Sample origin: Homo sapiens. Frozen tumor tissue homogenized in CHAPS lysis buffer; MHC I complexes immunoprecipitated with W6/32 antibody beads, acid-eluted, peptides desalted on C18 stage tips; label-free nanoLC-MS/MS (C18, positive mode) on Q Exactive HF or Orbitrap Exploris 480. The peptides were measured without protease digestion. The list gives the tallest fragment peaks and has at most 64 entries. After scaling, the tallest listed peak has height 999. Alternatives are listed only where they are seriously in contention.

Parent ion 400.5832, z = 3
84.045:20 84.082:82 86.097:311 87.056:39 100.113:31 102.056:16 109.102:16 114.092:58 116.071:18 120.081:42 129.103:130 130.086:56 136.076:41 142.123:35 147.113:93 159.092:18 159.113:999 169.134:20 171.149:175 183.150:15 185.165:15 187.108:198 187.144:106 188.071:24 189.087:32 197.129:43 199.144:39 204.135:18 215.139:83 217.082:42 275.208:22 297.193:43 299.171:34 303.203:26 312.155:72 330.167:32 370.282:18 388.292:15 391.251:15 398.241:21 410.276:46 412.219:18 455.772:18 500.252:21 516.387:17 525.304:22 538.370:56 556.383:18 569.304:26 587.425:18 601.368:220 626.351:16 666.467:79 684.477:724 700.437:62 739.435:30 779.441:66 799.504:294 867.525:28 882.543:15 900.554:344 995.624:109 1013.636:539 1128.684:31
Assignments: 159.113 a2, 684.477 y6, 1013.636 y9, 900.554 y8, 86.097 imm(L/I), 799.504 y7, 187.108 b2, 129.103 y1-18, 995.624 y9-18, 187.144 internal-LT-28, 147.113 y1, 215.139 internal-LT, 84.082 imm(K-17), 312.155 internal-LTD-18, 130.086 y1-17, 538.370 internal-PAKLK, 410.276 internal-PAKL, 197.129 internal-LT-18, 297.193 internal-PAK, 217.082 internal-TD, 330.167 internal-LTD, 189.087 internal-TD-28, 275.208 y2, 587.425 y5, 370.282 y3-18, 412.219 internal-DPAK, 516.387 y4, 391.251 y7-18^2, 882.543 y8-18, 388.292 y3
Call: SVLTDPAKLKK, probability 99%
PTMs: none
Precursor error: -0.6 ppm
Matched intensity: 77%
Protein match: Lysine-specific demethylase 3A (KDM3A, Q9Y4C1)
Protein positions: 512-522
Organism: Homo sapiens
Neutral mass: 1198.728 Da
Order not fixed by the main ion series: S1-V2